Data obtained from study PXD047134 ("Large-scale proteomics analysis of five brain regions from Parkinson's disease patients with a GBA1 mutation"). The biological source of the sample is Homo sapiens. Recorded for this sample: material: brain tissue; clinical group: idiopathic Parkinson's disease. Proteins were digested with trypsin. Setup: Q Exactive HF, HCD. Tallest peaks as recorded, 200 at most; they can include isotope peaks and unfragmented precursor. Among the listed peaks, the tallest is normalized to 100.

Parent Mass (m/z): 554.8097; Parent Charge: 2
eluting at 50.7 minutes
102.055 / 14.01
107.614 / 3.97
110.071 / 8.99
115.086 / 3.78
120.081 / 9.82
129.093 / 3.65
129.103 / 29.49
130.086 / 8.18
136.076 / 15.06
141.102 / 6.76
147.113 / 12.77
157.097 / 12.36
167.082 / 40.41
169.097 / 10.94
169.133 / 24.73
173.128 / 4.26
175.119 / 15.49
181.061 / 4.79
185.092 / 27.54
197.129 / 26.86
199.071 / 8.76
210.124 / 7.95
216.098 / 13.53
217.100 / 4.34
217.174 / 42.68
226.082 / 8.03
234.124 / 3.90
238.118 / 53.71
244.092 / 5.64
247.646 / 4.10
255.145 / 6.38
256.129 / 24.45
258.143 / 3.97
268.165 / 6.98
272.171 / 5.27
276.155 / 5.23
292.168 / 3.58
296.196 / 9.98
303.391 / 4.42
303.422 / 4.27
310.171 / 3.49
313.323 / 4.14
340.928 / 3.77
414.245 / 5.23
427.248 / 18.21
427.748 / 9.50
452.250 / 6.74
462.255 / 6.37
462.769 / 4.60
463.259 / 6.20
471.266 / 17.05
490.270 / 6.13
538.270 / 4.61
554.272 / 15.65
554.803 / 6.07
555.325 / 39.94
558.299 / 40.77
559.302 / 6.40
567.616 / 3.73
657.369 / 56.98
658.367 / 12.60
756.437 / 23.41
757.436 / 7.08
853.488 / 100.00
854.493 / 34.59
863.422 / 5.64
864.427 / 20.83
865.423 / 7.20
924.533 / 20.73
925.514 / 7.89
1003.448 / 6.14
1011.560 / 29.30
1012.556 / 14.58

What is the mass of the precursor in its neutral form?
(m/z − 1.00728) × 2 = 1107.605 Da.

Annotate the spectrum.
141.10: internal-AP-CO | 157.10: a2 | 167.08: b2-H2O | 169.10: internal-AP | 169.13: internal-PV-CO | 175.12: y1 | 185.09: b2 | 197.13: internal-PV | 238.12: b3-H2O | 256.13: b3 | 268.17: internal-APV | 296.20: internal-PVV | 414.25: y4 | 427.25: y9²⁺ | 427.75: y9²⁺ iso1 | 452.25: b5 | 462.77: y10²⁺ | 471.27: y5 | 558.30: y6 | 559.30: y6 iso1 | 657.37: y7 | 658.37: y7 iso1 | 756.44: y8 | 757.44: y8 iso1 | 853.49: y9 | 854.49: y9 iso1 | 924.53: y10 | 1011.56: y11 | 1012.56: y11 iso1

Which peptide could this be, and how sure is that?
PSAPVVSGPAAR
Posterior probability: 99%